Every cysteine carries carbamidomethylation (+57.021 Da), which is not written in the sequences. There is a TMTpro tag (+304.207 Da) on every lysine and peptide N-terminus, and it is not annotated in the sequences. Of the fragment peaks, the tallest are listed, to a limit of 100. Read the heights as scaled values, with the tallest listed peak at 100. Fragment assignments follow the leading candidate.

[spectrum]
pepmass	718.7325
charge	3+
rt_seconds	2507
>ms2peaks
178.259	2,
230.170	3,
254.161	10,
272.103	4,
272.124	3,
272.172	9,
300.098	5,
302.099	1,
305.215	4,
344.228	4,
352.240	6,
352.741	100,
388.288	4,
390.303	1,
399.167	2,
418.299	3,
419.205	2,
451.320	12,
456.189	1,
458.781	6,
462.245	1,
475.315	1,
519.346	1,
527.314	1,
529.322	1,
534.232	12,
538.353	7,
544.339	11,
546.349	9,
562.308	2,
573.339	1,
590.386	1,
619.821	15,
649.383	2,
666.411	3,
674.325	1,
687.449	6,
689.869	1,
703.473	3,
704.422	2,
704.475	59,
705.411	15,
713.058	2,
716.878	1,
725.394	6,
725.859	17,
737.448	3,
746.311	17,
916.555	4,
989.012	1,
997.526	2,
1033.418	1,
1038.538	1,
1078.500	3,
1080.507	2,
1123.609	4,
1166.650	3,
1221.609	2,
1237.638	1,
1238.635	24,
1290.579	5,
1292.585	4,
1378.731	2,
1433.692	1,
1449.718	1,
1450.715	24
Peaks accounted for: 451.320 (y1), 704.475 (y3), 352.741 (y3^2), 916.555 (y5), 458.781 (y5^2), 725.394 (y9^2), 418.299 (b1), 519.346 (b2), 590.386 (b3), 705.411 (b4), 1123.609 (b7), 562.308 (b7^2), 1238.635 (b8), 619.821 (b8^2), 1450.715 (b10), 725.859 (b10^2), 687.449 (y3-NH3), 344.228 (y3-NH3^2), 716.878 (y9-NH3^2), 1221.609 (b8-NH3), 1433.692 (b10-NH3), 390.303 (a1), 713.058 (parent-NH3^3), 254.161 (internal-PR), 419.205 (internal-DFR), 534.232 (internal-DFRD), 305.215 (cleaved tag)
Call: LTADFRDDPDPRK
Conf.: 0.99
Mods: only the fixed ones; Monoisotopic mass: 2153.1726 Da; Error: +1.4 ppm; Explained intensity: 72%; Bonds covered: 8 of 12; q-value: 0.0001; Protein match: Aspartate aminotransferase, cytoplasmic (Got1, P05201); Organism: Mus musculus

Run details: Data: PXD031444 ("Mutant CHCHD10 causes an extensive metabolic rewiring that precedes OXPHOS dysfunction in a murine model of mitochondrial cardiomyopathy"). The sample was obtained from Mus musculus. The sample: material: heart. Digested with trypsin. Measured on Orbitrap Fusion Lumos (HCD).